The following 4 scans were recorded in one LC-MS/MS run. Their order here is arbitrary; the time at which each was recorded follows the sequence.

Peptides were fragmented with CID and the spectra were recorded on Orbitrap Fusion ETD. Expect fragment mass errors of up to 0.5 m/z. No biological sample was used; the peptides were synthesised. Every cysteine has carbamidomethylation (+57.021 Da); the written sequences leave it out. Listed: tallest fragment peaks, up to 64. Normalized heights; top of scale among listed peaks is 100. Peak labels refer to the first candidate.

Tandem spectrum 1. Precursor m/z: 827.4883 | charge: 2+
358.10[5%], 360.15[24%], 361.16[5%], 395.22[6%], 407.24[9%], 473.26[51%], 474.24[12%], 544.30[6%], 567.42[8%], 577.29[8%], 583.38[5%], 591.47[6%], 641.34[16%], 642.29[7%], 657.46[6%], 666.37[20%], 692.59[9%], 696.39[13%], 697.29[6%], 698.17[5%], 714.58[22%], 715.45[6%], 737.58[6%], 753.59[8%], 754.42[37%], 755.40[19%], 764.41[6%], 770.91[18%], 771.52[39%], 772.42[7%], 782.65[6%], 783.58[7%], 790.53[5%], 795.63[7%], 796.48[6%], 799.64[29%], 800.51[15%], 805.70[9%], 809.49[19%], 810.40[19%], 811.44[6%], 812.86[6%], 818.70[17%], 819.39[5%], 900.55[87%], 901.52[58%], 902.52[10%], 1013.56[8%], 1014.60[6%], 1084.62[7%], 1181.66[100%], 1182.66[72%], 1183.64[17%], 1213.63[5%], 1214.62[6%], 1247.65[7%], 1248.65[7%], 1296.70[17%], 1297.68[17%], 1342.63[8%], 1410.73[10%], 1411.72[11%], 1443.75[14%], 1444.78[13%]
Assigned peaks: 407.24 [y3 +YPK]; 577.29 [y5 +GI]; 900.55 [y8 +PLL]; 1013.56 [y9 +I]; 1084.62 [y10 +A]; 1181.66 [y11 +P]; 591.47 [y11++]; 1296.70 [y12 +D]; 1443.75 [y13 +F]; 770.91 [y14++ +P]; 358.10 [b3 +IPF]; 473.26 [b4 +D]; 641.34 [b6 +PA]; 754.42 [b7 +I]; 1247.65 [b12]; 1410.73 [b13 +Y]; 818.70 [parent-H2O++]; 474.24 [b4 iso1]; 642.29 [b6 iso1]; 755.40 [b7 iso1]; 901.52 [y8 iso1]; 1014.60 [y9 iso1]; 1182.66 [y11 iso1]; 1248.65 [b12 iso1]; 1297.68 [y12 iso1]; 1444.78 [y13 iso1]
Match: IPFDPAIPLLGIYPK - high, 99%
RT (min): 59.2

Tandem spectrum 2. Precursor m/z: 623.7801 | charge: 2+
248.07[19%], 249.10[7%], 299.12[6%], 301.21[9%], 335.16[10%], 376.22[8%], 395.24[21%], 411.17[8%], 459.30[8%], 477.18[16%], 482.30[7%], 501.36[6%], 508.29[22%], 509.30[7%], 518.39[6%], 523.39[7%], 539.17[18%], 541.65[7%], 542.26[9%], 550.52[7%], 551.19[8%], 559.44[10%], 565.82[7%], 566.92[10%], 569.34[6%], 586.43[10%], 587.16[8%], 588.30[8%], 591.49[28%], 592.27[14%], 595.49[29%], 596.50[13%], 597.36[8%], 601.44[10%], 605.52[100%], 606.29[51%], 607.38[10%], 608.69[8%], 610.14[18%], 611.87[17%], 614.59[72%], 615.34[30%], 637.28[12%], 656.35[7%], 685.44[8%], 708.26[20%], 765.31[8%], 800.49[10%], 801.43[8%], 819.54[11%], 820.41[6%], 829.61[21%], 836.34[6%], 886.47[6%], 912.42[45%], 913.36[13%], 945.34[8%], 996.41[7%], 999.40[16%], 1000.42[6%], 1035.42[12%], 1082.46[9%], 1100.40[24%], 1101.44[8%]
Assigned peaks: 248.07 [y2 +TQ]; 335.16 [y3 +S]; 482.30 [y4 +F]; 539.17 [y5 +G]; 610.14 [y6 +A]; 836.34 [y8 +PE]; 996.41 [y9 +C]; 411.17 [b3 +LHC]; 508.29 [b4 +P]; 637.28 [b5 +E]; 708.26 [b6 +A]; 765.31 [b7 +G]; 912.42 [b8 +F]; 999.40 [b9 +S]; 1100.40 [b10 +T]; 1082.46 [b10-H2O]; 614.59 [parent-H2O++]; 509.30 [b4 iso1]; 913.36 [b8 iso1]; 1000.42 [b9 iso1]; 1101.44 [b10 iso1]
Match: LHCPEAGFSTQ - high, 99%
RT (min): 24.2

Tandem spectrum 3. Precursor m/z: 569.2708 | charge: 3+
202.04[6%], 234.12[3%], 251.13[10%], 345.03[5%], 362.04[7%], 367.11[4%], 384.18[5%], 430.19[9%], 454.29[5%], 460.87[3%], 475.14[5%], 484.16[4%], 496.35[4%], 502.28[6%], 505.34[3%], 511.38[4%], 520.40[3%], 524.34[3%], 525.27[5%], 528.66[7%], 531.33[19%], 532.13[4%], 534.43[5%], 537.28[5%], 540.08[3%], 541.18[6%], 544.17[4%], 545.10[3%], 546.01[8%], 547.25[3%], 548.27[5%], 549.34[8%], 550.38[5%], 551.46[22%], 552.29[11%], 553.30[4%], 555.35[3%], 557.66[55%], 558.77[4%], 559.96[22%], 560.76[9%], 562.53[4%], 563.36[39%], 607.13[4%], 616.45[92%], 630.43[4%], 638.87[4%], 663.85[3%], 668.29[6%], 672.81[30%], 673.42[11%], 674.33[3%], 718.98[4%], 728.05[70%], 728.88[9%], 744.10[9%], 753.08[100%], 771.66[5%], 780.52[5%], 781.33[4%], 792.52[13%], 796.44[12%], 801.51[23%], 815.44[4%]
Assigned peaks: 430.19 [y4]; 668.29 [y6 +TH]; 616.45 [y11++]; 672.81 [y12++ +L]; 753.08 [y13++ +C]; 531.33 [y14+++ +S]; 202.04 [b2 +NS]; 362.04 [b3 +C]; 475.14 [b4 +L]; 744.10 [y13-H2O++]; 796.44 [y14++ or b7]; 563.36 [parent-H2O+++]
Match: NSCLPSHELTHPGEK - high, 99%
RT (min): 18.2

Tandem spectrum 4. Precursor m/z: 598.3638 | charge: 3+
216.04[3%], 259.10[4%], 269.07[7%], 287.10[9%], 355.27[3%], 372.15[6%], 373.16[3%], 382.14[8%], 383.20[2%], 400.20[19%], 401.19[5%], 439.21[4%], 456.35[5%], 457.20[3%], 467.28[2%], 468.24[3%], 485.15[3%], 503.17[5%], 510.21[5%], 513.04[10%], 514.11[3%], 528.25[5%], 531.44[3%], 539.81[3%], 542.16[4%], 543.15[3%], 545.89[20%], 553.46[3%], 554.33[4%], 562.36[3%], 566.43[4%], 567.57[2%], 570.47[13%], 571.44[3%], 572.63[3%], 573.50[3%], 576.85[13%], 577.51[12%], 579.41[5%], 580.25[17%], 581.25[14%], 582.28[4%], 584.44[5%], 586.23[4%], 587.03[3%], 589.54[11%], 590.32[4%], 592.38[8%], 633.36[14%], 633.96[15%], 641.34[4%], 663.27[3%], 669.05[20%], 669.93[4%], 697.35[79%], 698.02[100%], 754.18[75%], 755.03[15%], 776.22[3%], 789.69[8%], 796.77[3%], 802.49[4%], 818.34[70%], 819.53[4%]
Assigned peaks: 513.04 [y9++]; 576.85 [y10++ +Q]; 633.36 [y11++ +L]; 669.05 [y12++ +A]; 697.35 [y13++ +G]; 754.18 [y14++ +L]; 818.34 [y16++ +GA]; 545.89 [y16+++]; 216.04 [b3 +SAG]; 287.10 [b4 +A]; 400.20 [b5 +L]; 382.14 [b5-H2O]; 383.20 [b5-H2O iso1]; 401.19 [b5 iso1]
Match: SAGALGALQLPGVLTRLR - high, 99%
RT (min): 49.3